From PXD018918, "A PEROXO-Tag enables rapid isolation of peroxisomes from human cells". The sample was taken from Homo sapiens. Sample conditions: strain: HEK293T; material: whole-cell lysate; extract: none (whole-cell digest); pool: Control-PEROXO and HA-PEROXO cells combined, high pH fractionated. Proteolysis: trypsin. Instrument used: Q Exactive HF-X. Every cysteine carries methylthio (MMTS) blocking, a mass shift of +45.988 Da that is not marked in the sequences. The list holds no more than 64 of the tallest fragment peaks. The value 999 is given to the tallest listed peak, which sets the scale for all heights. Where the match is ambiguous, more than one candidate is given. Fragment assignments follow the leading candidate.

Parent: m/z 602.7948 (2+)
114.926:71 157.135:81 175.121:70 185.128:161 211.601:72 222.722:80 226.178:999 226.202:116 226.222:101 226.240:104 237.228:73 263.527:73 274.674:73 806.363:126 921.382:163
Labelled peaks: y1 +R at 175.121 | y7 at 806.363 | y8 +D at 921.382 | b2 +AL at 185.128 | a2 at 157.135
Plausible peptides:
1. ALVDGPCTQVR, probability 0.90
Mods: only the fixed ones | Precursor mass error: +0.9 ppm | Intensity explained: 25% | Backbone bonds with an ion: 4 of 10 | Taxon: Homo sapiens | Precursor neutral mass: 1203.575 Da